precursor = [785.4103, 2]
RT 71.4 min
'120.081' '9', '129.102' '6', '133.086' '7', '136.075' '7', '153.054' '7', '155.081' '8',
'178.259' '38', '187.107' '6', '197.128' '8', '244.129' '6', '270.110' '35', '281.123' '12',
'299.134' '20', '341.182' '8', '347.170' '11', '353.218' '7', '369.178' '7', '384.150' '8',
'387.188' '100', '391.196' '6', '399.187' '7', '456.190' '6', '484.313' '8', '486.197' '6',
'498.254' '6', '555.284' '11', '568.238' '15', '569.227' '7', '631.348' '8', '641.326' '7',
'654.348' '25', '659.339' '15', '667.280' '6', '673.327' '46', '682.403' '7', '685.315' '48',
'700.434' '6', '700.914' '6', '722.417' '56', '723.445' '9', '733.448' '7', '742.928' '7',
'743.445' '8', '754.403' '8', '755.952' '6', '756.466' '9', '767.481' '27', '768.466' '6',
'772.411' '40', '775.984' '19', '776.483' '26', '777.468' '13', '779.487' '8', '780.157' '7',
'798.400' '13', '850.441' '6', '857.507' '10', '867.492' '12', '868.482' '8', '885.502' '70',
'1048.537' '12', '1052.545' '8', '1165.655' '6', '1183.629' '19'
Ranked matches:
  KDSNTILLPSNPGDV	fairly confident, 90%
Elemental formula: C67H112N18O25; Explained intensity: 46%; Bond coverage: 5 of 14; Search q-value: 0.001; Organism: Homo sapiens; Stretches of unproven order: K1-D2, S3-I6, P9-N11, P12-V15
Marked peaks: y4 = 387.188, y7 = 685.315, y8 = 798.400, b2 = 244.129, b6 = 659.339, b7 = 772.411, b8 = 885.502, b11 = 1183.629, y4-18 = 369.178, b6-18 = 641.326, b7-18 = 754.403, b8-18 = 867.492, b8-17 = 868.482, a8 = 857.507, internal PGD = 270.110, internal PSN-18 = 281.123, internal PSN = 299.134, internal NPGD = 384.150, internal PSNPGD = 568.238

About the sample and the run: The biological source of the sample is Homo sapiens. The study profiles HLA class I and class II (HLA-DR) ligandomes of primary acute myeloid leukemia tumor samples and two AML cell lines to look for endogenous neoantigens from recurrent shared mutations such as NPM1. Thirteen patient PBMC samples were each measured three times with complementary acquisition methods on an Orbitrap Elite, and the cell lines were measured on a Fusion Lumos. Sample conditions: clinical group: acute myeloid leukemia; extract: HLA-bound peptides (immunoprecipitation). Digestion: none; peptides measured without protease treatment. Tandem mass spectra were obtained by HCD.